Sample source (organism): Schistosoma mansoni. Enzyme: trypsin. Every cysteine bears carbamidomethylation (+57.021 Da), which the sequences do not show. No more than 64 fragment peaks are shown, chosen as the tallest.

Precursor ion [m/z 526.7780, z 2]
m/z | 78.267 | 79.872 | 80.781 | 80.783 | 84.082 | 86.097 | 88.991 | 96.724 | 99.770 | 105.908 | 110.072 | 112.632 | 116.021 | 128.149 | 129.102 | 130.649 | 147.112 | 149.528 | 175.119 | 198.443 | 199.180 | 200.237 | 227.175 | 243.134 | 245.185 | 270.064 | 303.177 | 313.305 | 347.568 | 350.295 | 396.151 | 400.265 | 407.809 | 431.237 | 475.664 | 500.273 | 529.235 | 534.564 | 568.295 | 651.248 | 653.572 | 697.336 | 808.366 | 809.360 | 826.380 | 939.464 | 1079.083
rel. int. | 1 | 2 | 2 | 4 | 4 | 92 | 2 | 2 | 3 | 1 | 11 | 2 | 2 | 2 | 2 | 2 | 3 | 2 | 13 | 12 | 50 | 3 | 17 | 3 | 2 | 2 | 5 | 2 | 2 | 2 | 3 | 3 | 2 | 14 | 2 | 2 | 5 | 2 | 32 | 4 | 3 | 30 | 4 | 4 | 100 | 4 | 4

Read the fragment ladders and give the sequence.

Given a precursor m/z of 526.7780 and a charge of 2+, the neutral mass equals 1051.541 Da.

y ladder as read from the C-terminus, with water plus a proton (19.018) as the base:
y1 175.119: +156.101 = R
y2 303.177: +128.058 = Q
y3 431.237: +128.060 = Q
y4 568.295: +137.058 = H
y5 697.336: +129.041 = E
y6 826.380: +129.044 = E
y7 939.464: +113.084 = L/I
The last y ion falls 113.08 short of MH+, which corresponds to L/I

Matched peptide: LIEEHQQR. Calculated mass: 1051.541 Da. These steps cannot tell L from I.

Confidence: very strong
Interpreted peaks:
* 175.119 = y1
* 303.177 = y2
* 431.237 = y3
* 568.295 = y4
* 697.336 = y5
* 826.380 = y6
* 939.464 = y7
* 227.175 = b2
* 808.366 = y6-H2O
* 809.360 = y6-NH3
* 199.180 = a2
* 243.134 = IE internal
* 396.151 = EEH internal
* 86.097 = immonium L/I
* 110.072 = immonium H